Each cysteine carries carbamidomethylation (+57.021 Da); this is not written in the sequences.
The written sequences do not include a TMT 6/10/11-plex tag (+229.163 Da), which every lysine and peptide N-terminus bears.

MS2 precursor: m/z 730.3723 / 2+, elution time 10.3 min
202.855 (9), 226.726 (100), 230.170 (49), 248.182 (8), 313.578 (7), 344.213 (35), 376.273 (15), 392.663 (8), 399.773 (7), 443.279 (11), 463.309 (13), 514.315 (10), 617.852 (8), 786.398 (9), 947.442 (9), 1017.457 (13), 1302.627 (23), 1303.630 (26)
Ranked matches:
  NVACCYSK, 99%
Mods: only the fixed ones; Molecular formula: C56[13C]8H104N14[15N]2O18S2; Theoretical neutral mass: 1458.7365 Da; Precursor error: -4.4 ppm; Intensity explained: 43%; Bond coverage: 6 of 7; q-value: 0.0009; Cleavage: one end was not made by the enzyme
Matched peaks:
230.170 intact tag
344.213 b1+
376.273 y1+
443.279 b2+
463.309 y2+
514.315 b3+
786.398 y4+
1017.457 y6+

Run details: Sample origin: Arabidopsis thaliana. Sample conditions: material: whole seedlings. The proteins had been digested by trypsin. Mass spectrometer: Q Exactive. Fragmentation method: HCD.